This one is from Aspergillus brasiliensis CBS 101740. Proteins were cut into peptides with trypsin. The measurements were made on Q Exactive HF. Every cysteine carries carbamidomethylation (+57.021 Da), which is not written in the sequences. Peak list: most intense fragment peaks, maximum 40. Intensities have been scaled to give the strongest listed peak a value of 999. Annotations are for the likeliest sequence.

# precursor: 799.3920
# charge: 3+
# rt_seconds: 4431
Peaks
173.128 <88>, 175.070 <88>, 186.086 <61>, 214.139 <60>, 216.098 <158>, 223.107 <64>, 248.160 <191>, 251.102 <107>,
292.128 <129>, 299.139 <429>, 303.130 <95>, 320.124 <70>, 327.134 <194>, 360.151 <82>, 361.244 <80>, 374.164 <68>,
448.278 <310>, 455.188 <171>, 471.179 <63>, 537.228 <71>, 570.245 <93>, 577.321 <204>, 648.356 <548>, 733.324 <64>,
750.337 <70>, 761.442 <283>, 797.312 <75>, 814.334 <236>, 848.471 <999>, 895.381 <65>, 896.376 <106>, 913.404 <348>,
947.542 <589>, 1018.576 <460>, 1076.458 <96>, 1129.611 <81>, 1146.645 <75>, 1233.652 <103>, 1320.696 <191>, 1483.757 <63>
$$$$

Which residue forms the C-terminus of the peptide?
Residue: lysine (K).

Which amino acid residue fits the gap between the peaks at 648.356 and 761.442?
Between the peaks lies a gap of 113.086, matching leucine or isoleucine (L/I), for which the residue mass is 113.084.

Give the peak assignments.
- y2, 248.16
- y3, 361.24
- y4, 448.28
- y5, 577.32
- y6, 648.36
- y7, 761.44
- y8, 848.47
- y9, 947.54
- y10, 1018.58
- y11, 1146.65
- y12, 1233.65
- y13, 1320.70
- y14, 1483.76
- b2, 327.13
- b3, 455.19
- b7, 814.33
- b8, 913.40
- b9, 1076.46
- y11-NH3, 1129.61
- b7-NH3, 797.31
- b8-H2O, 895.38
- b8-NH3, 896.38
- a2, 299.14
- internal SS, 175.07
- internal GQ, 186.09
- internal QS, 216.10
- internal YS-CO, 223.11
- internal YS, 251.10
- internal YQ, 292.13
- internal QSS, 303.13
- internal QSSG, 360.15
- internal SSQA, 374.16

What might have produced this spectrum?
YYQSSGQVYSSQAVSLAESLTK, 99%

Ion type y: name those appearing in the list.
y2, y3, y4, y5, y6, y7, y8, y9, y10, y11, y12, y13 and y14.

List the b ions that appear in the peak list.
b2, b3, b7, b8 and b9.